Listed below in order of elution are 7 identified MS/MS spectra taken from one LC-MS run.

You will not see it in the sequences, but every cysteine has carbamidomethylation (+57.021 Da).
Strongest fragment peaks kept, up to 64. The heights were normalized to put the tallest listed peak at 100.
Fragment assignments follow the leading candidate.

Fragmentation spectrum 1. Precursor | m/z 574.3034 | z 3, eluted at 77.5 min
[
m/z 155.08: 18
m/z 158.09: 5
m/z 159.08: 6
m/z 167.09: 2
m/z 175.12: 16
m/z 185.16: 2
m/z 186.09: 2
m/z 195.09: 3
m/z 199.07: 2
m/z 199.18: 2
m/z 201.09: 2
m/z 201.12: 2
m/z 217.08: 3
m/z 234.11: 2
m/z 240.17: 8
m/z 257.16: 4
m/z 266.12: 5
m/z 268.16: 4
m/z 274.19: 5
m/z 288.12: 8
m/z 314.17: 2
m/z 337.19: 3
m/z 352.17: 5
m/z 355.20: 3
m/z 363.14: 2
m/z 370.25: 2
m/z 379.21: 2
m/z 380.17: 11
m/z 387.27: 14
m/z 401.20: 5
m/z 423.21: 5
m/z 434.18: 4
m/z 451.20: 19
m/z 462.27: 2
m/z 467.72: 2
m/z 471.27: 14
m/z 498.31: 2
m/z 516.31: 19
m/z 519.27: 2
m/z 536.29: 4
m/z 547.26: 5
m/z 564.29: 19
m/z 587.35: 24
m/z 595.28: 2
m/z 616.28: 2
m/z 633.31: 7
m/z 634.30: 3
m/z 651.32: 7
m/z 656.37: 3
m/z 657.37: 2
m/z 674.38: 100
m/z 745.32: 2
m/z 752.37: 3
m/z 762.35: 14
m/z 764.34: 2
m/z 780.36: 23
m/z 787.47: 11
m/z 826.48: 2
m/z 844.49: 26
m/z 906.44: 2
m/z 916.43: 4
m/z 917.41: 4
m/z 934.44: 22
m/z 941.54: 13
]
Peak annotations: y1 (175.12); y2 (274.19); y3 (387.27); y4 (516.31); y5 (587.35); y6 (674.38); y7 (787.47); y8 (844.49); y9 (941.54); y9(2+) (471.27); b2 (186.09); b4 (380.17); b5 (451.20); b6 (564.29); b7 (651.32); b8 (780.36); b10 (934.44); b10(2+) (467.72); y2-NH3 (257.16); y3-NH3 (370.25); y4-H2O (498.31); y6-H2O (656.37); y8-H2O (826.48); y9-H2O(2+) (462.27); b4-NH3 (363.14); b5-NH3 (434.18); b6-NH3 (547.26); b7-H2O (633.31); b8-H2O (762.35); b10-H2O (916.43); b10-NH3 (917.41); a2 (158.09); a4 (352.17); a5 (423.21); a6 (536.29); a8 (752.37); a10 (906.44); int PG (155.08); int SA (159.08); int GH-CO (167.09); int GH (195.09); int SE-H2O (199.07); int AE (201.09); int LS (201.12); int SE (217.08); int AGH (266.12); int PGI (268.16); int SAE (288.12); int AEL (314.17); int PGIS (355.20); int GHAL (379.21); int ALSE (401.20)
First choice: NAGHALSEPGISAELVR (0.99)
PTMs: none
Theoretical neutral mass: 1719.8904 Da
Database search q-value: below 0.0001
Measured neutral mass: 1719.888 Da
Order not shown by the fragments: N1-A2, G3-H4

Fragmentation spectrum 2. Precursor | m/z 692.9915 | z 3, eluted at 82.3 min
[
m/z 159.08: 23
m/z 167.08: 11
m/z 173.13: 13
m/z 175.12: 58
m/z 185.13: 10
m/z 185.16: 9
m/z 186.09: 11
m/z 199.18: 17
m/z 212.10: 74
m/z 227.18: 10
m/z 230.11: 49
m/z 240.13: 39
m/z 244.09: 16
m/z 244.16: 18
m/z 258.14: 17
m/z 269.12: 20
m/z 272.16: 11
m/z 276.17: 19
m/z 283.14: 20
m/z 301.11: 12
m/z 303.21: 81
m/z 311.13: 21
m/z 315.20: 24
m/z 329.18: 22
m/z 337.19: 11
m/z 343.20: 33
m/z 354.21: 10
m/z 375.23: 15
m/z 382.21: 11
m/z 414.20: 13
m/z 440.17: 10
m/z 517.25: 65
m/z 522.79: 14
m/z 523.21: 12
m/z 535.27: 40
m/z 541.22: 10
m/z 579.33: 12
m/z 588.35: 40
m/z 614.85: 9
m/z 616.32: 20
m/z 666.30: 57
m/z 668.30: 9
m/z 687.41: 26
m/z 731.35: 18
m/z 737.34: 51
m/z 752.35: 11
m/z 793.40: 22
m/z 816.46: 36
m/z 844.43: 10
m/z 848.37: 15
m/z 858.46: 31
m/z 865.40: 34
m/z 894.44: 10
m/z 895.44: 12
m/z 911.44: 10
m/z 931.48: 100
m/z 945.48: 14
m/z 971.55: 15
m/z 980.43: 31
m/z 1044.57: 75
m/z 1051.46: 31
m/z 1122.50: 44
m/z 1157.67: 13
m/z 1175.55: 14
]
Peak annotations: y1 (175.12); y2 (276.17); y3 (375.23); y4 (535.27); y5 (666.30); y6 (737.34); y7 (865.40); y8 (980.43); y9 (1051.46); y10 (1122.50); y14(2+) (752.35); b2 (159.08); b3 (258.14); b4 (329.18); y4-H2O (517.25); y7-NH3 (848.37); b3-H2O (240.13); int PNG (269.12); int TVA (272.16); int PNGI (382.21)
First choice: GTVAMNPNGIAADQAMCVTR (0.99)
PTMs: only the fixed ones
Theoretical neutral mass: 2075.9551 Da
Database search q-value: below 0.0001
Measured neutral mass: 2075.953 Da
Order not shown by the fragments: G1-T2, M5-N6, P7-I10
Likely interfering peptide: ASALLDEVGLDKR (2+, m/z 693.88): b3 (230.11); y2 (303.21); b4 (343.20); y5 (588.35); y6 (687.41); y7 (816.46); y8 (931.48); y9 (1044.57)

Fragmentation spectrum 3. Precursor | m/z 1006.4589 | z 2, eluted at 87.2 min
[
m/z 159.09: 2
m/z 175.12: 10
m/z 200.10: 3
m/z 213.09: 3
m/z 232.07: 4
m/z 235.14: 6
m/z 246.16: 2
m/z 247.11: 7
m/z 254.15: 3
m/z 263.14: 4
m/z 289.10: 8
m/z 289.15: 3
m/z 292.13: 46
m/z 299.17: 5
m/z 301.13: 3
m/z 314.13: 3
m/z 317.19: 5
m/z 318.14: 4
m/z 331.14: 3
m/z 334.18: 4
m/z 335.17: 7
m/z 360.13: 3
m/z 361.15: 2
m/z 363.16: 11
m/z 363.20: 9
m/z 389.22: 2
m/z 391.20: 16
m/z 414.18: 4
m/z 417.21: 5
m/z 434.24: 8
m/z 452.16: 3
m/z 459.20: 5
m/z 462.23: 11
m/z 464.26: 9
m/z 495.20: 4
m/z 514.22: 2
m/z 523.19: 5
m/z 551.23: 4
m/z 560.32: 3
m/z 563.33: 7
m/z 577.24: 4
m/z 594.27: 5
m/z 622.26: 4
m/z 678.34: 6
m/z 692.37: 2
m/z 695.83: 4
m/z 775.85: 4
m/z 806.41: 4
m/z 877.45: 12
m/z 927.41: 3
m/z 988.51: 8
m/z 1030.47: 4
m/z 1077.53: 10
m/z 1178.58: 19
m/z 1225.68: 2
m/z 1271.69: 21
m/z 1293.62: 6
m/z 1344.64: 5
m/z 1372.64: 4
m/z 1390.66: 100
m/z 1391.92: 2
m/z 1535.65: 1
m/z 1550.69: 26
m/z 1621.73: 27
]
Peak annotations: y1 (175.12); y2 (246.16); y3 (317.19); y4 (464.26); y5 (563.33); y6 (692.37); y7 (806.41); y8 (877.45); y10 (1077.53); y11 (1178.58); y13 (1390.66); y13(2+) (695.83); y14 (1550.69); y14(2+) (775.85); y15 (1621.73); b3 (292.13); b4 (391.20); b5 (462.23); b6 (622.26); y13-H2O (1372.64); a4 (363.20); a5 (434.24); a6 (594.27); int PD (213.09); int AC (232.07); int YV-CO (235.14); int YV (263.14); int PDT (314.13); int VAC (331.14); int AYV (334.18); int VFAA (389.22); int PDTAE (514.22)
First choice: GAYVACPDTAEANEVFAAR (0.99)
PTMs: only the fixed ones
Theoretical neutral mass: 2010.9105 Da
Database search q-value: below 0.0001
Measured neutral mass: 2010.903 Da
Order not shown by the fragments: G1-Y3, P7-D8, A10-E11

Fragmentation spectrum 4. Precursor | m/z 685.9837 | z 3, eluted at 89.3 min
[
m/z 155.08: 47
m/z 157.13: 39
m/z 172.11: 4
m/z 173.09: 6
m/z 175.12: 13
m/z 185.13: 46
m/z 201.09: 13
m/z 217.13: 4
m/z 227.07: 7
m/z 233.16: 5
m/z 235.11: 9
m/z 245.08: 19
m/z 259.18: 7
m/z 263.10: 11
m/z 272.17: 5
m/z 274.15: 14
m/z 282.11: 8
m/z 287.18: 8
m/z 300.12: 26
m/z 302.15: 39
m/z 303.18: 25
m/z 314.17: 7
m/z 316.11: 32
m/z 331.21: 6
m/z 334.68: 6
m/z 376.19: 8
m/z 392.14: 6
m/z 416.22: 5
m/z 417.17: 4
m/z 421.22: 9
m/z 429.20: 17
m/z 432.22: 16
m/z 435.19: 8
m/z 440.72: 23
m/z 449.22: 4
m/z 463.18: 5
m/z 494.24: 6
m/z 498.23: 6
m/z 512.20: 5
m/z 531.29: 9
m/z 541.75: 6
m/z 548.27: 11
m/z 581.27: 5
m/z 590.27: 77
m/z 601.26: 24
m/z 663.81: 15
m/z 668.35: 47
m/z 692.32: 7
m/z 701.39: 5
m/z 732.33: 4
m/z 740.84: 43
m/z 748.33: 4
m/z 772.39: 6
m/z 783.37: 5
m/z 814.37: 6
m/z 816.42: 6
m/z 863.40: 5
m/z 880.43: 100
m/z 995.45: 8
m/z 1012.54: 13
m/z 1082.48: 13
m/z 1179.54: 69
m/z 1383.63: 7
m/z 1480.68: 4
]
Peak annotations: y1 (175.12); y2 (303.18); y3 (432.22); y4 (531.29); y5 (668.35); y5(2+) (334.68); y6 (783.37); y7 (880.43); y7(2+) (440.72); y8 (995.45); y8(2+) (498.23); y9 (1082.48); y9(2+) (541.75); y10 (1179.54); y10(2+) (590.27); y11(2+) (663.81); y12 (1383.63); y12(2+) (692.32); y13 (1480.68); y13(2+) (740.84); y14(2+) (814.37); b2 (185.13); b3 (314.17); b4 (429.20); y7-NH3 (863.40); y10-H2O(2+) (581.27); y13-NH3(2+) (732.33); a2 (157.13); int PG (155.08); int AE-CO (173.09); int AE (201.09); int ED-H2O (227.07); int DF-CO (235.11); int ED (245.08); int DF (263.10); int PSD-H2O (282.11); int PSD (300.12); int FPG (302.15); int AED (316.11); int EDF (392.14); int DFPG (417.17); int FPGF (449.22); int AEDF (463.18); int HVEQ (494.24); int PSDPD (512.20); int PGFPSD (601.26)
First choice: LAEDFPGFPSDPDHVEQR (0.99)
PTMs: none
Theoretical neutral mass: 2054.9334 Da
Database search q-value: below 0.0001
Measured neutral mass: 2054.929 Da
Order not shown by the fragments: L1-A2

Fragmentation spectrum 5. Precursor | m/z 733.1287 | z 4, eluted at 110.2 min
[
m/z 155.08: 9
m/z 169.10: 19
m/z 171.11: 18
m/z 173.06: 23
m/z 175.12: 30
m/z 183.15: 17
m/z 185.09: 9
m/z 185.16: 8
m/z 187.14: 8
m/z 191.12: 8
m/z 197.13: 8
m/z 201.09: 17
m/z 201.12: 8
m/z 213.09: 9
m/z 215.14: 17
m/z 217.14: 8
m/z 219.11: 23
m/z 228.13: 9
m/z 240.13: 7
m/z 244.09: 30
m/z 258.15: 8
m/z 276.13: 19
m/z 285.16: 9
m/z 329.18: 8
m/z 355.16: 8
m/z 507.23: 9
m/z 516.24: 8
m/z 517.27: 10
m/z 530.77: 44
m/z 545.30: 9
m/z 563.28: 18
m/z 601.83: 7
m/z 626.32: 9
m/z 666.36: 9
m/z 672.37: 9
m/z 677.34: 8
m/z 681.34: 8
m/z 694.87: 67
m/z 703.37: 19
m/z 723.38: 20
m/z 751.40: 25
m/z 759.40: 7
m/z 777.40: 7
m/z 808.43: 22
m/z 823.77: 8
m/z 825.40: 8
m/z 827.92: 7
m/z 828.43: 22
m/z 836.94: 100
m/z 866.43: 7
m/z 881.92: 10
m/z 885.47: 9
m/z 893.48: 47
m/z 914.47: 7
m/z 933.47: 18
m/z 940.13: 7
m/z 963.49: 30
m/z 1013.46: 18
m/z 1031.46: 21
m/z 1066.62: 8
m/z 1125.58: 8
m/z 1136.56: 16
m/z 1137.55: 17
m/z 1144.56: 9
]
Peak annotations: y1 (175.12); y5 (545.30); y8 (933.47); y10(2+) (601.83); y11(2+) (666.36); y12(2+) (694.87); y13(2+) (751.40); y14(2+) (808.43); y15(2+) (836.94); y16(2+) (893.48); b2 (173.06); b3 (244.09); b11 (1031.46); b11(2+) (516.24); b12 (1144.56); y15-NH3(2+) (828.43); b11-H2O (1013.46); b11-H2O(2+) (507.23); int LG (171.11); int TL-CO (187.14); int TL-H2O (197.13); int AE (201.09); int TL (215.14); int NL (228.13); int LGN (285.16)
First choice: DGAASGKVEDTLLGNLGERLPYQAEVAR (0.90)
PTMs: none
Theoretical neutral mass: 2928.4941 Da
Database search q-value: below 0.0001
Measured neutral mass: 2928.486 Da
Order not shown by the fragments: D1-G2, A4-T11, R19-L20, P21-Q23, A24-A27
Likely interfering peptide: SNFLLHYNFPPYSVGEVGR (3+, m/z 732.70): y5 (517.27); y7 (703.37); y8 (866.43); y9 (963.49); b9 (1136.56)

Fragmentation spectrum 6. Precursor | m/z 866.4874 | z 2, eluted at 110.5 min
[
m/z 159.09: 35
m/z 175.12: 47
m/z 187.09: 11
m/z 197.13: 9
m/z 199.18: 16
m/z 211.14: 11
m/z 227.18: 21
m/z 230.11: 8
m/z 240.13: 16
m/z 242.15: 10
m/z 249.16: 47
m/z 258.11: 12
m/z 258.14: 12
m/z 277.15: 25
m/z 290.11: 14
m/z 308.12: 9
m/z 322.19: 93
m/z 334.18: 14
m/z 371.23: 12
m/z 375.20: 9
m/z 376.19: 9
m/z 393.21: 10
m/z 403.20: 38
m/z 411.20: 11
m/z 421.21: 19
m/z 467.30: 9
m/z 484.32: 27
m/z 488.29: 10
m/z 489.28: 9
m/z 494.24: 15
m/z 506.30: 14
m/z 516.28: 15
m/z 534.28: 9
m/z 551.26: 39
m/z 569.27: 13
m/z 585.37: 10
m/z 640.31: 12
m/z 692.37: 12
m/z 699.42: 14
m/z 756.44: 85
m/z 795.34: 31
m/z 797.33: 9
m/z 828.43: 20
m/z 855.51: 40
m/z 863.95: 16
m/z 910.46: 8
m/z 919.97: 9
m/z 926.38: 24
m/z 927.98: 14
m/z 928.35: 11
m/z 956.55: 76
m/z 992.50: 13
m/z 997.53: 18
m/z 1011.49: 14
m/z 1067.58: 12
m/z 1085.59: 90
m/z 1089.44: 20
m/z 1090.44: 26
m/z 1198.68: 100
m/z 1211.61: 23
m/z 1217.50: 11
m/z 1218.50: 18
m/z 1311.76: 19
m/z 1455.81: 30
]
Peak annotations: y1 (175.12); y4 (484.32); y5 (585.37); y6 (699.42); y7 (756.44); y8 (855.51); y9 (956.55); y10 (1085.59); y11 (1198.68); y12 (1311.76); y14 (1455.81); b2 (277.15); b3 (334.18); b4 (421.21); y4-NH3 (467.30); y10-H2O (1067.58); b4-H2O (403.20); b5-H2O (516.28); a2 (249.16); a4 (393.21); int PV (197.13); int IL-CO (199.18); int IL (227.18); int GSI-H2O (240.13); int GSI (258.14); int YGS-H2O (290.11); int YGS (308.12); int GSIL (371.23)
First choice: LYGSILETVGNTPVIR (0.99)
PTMs: none
Theoretical neutral mass: 1730.9567 Da
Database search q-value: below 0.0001
Measured neutral mass: 1730.960 Da
Order not shown by the fragments: L1-Y2, P13-I15

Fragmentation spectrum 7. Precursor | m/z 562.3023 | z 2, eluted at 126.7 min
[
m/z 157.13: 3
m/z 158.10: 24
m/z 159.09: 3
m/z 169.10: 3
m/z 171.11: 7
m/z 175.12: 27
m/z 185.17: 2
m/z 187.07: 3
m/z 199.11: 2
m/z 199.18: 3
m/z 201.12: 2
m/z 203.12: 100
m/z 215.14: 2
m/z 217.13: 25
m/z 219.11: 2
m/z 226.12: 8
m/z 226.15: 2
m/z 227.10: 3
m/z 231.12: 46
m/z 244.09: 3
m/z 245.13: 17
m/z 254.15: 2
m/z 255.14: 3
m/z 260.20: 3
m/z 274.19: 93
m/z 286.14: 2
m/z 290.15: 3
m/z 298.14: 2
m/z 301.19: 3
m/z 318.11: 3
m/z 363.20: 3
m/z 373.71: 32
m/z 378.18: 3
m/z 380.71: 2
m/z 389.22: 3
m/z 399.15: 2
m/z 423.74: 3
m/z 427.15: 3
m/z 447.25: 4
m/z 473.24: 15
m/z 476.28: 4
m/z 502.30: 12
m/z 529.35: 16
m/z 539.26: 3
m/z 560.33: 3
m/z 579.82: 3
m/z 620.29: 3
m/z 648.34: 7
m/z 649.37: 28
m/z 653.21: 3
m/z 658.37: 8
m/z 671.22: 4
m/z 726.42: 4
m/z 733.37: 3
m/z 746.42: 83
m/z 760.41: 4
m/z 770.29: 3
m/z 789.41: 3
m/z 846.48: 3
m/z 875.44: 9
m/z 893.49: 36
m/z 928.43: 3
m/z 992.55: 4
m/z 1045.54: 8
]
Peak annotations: y1 (175.12); y2 (274.19); y3 (389.22); y4 (502.30); y5 (649.37); y6 (746.42); y6(2+) (373.71); y7 (893.49); y7(2+) (447.25); y8 (992.55); b2 (231.12); b3 (378.18); a2 (203.12); int FP-CO (217.13); int FP (245.13); int PFLD (473.24)
First choice: MVFPFLDVR (0.99)
PTMs: none
Theoretical neutral mass: 1122.5896 Da
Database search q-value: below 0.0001
Measured neutral mass: 1122.590 Da
Order not shown by the fragments: none

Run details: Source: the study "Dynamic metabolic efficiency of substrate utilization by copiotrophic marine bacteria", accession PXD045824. Species in the dataset: Alteromonas macleodii and Ruegeria pomeroyi DSS-3. Sample details: strain: DSS-3; material: cells; medium: acetate. The digesting enzyme was trypsin. Instrument = Orbitrap Fusion.